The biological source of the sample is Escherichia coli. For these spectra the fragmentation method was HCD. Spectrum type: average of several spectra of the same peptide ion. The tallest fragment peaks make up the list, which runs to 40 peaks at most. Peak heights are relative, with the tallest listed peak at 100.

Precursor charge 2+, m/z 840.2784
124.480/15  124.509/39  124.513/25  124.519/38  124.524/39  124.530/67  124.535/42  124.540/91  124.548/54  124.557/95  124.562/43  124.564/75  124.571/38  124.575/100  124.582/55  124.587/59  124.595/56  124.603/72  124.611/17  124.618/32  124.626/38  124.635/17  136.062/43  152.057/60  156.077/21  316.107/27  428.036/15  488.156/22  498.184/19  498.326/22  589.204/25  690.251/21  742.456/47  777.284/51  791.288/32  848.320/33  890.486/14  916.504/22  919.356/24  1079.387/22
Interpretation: S[+79.9663]VSSC[+57.0215]C[+57.0215]AASTTGDC[+57.0215]H (prob. 55%); alternatively SVSS[+79.9663]C[+57.0215]C[+57.0215]AASTTGDC[+57.0215]H (prob. 30%); alternatively SVS[+79.9663]SC[+57.0215]C[+57.0215]AASTTGDC[+57.0215]H (prob. 15%)
The doubt is over which residue is modified.
Protein match: Fe(2+) transporter FeoB (feoB, P33650) | Location: 759-773 | Taxon: Escherichia coli
Peak annotations for the leading candidate:
124.480/15[?]  124.509/39[?]  124.513/25[?]  124.519/38[?]  124.524/39[?]  124.530/67[?]  124.535/42[?]  124.540/91[?]  124.548/54[?]  124.557/95[?]  124.562/43[?]  124.564/75[?]  124.571/38[?]  124.575/100[?]  124.582/55[?]  124.587/59[?]  124.595/56[?]  124.603/72[?]  124.611/17[?]  124.618/32[?]  124.626/38[?]  124.635/17[?]  136.062/43[?]  152.057/60[?]  156.077/21[y1]  316.107/27[y2]  428.036/15[?]  488.156/22[y4]  498.184/19[?]  498.326/22[?]  589.204/25[y5]  690.251/21[y6]  742.456/47[?]  777.284/51[y7]  791.288/32[parent-H3PO4++]  848.320/33[y8]  890.486/14[?]  916.504/22[?]  919.356/24[y9]  1079.387/22[y10]